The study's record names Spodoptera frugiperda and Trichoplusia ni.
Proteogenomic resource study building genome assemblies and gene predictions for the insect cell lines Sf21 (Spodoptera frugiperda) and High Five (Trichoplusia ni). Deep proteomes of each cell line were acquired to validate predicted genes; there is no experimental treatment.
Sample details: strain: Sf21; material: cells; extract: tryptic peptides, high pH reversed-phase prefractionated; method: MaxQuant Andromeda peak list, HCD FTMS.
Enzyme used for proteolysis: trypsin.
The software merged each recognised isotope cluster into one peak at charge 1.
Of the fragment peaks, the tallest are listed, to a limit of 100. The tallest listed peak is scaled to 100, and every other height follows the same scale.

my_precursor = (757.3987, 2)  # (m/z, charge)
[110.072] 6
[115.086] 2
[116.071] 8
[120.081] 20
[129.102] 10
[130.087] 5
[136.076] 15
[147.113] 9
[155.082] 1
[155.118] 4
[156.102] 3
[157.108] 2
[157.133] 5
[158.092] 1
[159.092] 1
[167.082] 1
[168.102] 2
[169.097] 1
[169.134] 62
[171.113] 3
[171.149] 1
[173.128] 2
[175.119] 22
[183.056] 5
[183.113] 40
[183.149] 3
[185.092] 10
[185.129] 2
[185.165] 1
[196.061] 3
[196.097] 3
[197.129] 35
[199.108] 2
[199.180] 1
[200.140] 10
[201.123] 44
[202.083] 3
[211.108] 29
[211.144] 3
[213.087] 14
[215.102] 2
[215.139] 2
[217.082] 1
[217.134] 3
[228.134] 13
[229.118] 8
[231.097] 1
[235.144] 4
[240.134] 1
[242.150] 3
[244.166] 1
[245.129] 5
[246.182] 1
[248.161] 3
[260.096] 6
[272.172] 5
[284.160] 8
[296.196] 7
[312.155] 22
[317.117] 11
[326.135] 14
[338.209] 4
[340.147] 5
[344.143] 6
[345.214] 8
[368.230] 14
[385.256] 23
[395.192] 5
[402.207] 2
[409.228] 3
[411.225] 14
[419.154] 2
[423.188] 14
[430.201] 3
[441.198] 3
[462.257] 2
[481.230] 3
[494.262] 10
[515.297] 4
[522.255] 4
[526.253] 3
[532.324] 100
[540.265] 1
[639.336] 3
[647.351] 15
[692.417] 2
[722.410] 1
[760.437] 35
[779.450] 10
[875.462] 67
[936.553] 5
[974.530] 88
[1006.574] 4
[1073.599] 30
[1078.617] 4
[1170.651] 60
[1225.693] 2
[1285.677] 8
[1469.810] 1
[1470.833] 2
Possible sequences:
1. EVDPVVDLDFPLR, probability 99%
Modified residues: none
Molecular formula: C69H108N16O22
Calculated mass: 1512.7824 Da
Error: +0.3 ppm
Backbone bonds with an ion: 10 of 12
Precursor neutral mass: 1512.783 Da
Residues the ladder does not order: E1-V2, P11-L12
Annotation: imm. F 120.081 | y1-H2O 157.108 | y1-NH3 158.092 | int PV-CO 169.134 | y1 175.119 | int PL-CO 183.149 | int DP-CO 185.092 | int PV 197.129 | a2 201.123 | b2-H2O 211.108 | int PL 211.144 | int DP 213.087 | int VD 215.102 | int FP-CO 217.134 | b2 229.118 | int FP 245.129 | int PVV 296.196 | int VDP 312.155 | b3-H2O 326.135 | b3 344.143 | y3-NH3 368.230 | y3 385.256 | int VDPV 411.225 | b4-H2O 423.188 | b4 441.198 | y4-NH3 515.297 | b5-H2O 522.255 | y4 532.324 | b5 540.265 | b6 639.336 | y5 647.351 | y6 760.437 | y7 875.462 | y8 974.530 | y9 1073.599 | y10 1170.651 | y11 1285.677